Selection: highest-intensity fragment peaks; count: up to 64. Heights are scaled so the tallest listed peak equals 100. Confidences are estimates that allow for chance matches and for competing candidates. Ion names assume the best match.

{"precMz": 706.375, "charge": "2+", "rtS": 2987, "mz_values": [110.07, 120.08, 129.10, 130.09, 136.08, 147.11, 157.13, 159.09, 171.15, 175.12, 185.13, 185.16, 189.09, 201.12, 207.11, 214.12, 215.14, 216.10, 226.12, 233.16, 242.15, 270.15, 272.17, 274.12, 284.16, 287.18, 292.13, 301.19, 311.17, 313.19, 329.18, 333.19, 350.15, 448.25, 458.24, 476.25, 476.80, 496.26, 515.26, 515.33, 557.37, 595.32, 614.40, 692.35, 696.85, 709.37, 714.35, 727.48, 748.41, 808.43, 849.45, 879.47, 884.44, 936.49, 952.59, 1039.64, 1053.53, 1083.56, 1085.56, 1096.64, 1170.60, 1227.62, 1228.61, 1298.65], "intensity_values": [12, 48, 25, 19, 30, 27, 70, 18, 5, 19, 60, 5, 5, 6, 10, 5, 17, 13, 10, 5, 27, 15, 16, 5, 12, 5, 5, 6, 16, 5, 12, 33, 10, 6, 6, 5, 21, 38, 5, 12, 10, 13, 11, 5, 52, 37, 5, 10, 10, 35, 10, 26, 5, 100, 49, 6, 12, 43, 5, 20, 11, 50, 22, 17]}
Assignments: immonium F = 120.08, y1-18 = 129.10, y1-17 = 130.09, immonium Y = 136.08, y1 = 147.11, a2 = 157.13, immonium W = 159.09, b2 = 185.13, internal VN = 214.12, internal AGS = 216.10, b3 = 242.15, internal GSF-18 = 274.12, internal GSF = 292.13, a4 = 301.19, b4-18 = 311.17, internal VNV = 313.19, b4 = 329.18, y2 = 333.19, internal YW = 350.15, a5 = 448.25, b5-18 = 458.24, b5 = 476.25, y3 = 496.26, b6-18 = 515.26, y4 = 595.32, y5-17 = 692.35, y5 = 709.37, y6 = 808.43, y7 = 879.47, y8 = 936.49, y9 = 1083.56, y10 = 1170.60, y11 = 1227.62, y12 = 1298.65
Candidate peptides:
1. LAGSFGAVNVYWK: 0.99
Modified residues: none
Intensity explained: 67%
Cleavages seen: 12 of 12
Order not fixed by the main ion series: none

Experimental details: Organism of origin: Homo sapiens. The protein sample was treated with trypsin for digestion. Spectra were acquired by HCD fragmentation.